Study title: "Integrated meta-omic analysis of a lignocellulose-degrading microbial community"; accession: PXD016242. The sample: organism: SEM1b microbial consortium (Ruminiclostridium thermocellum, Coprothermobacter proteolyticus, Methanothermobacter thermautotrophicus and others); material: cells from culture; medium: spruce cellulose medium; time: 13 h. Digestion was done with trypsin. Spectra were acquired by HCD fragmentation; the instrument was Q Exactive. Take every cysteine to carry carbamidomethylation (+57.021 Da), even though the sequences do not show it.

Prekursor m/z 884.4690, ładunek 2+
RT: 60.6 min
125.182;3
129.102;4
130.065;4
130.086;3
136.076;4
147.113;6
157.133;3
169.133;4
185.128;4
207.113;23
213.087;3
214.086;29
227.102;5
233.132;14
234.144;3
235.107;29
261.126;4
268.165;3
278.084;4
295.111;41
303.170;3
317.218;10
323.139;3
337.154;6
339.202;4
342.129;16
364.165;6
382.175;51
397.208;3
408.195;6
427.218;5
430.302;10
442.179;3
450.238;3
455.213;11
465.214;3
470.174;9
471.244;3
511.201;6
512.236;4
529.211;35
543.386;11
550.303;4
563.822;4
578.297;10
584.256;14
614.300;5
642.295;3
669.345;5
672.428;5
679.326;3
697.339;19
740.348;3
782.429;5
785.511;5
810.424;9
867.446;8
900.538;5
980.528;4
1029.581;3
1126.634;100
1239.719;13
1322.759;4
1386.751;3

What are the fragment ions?
147.11 [y1+ +K] | 317.22 [y3+ +GL] | 430.30 [y4+ +L] | 543.39 [y5+ +L] | 672.43 [y6+ +E] | 785.51 [y7+ +I] | 900.54 [y8+ +D] | 1029.58 [y9+ +E] | 1126.63 [y10+ +P] | 563.82 [y10++] | 1239.72 [y11+ +I] | 1386.75 [y12+ +M[Oxidation]] | 235.11 [b2+ +SF] | 382.18 [b3+ +F] | 529.21 [b4+ +M[Oxidation]] | 642.30 [b5+ +I] | 129.10 [y1-H2O+] | 130.09 [y1-NH3+] | 1322.76 [y12-CH4SO+] | 364.17 [b3-H2O+] | 465.21 [b4-CH4SO+] | 511.20 [b4-H2O+] | 578.30 [b5-CH4SO+] | 207.11 [a2+] | 614.30 [a5+] | 227.10 [int. PE] | 233.13 [int. M[Oxidation]I-CO] | 261.13 [int. M[Oxidation]I] | 295.11 [int. FM[Oxidation]] | 342.13 [int. PED] | 408.20 [int. FM[Oxidation]I] | 442.18 [int. FFM[Oxidation]] | 455.21 [int. IPED] | 471.24 [int. DIEL] | 584.26 [int. PEDIE] | 697.34 [int. PEDIEL]

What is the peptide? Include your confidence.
{"SFFM[Oxidation]IPEDIELLGLK": "99%"}

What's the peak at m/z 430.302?
That peak, m/z 430.302, is y4+: the last 4 residues (LGLK), charge 1+.

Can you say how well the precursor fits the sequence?
The calculated m/z is 884.4655, so the error is +3.9 ppm.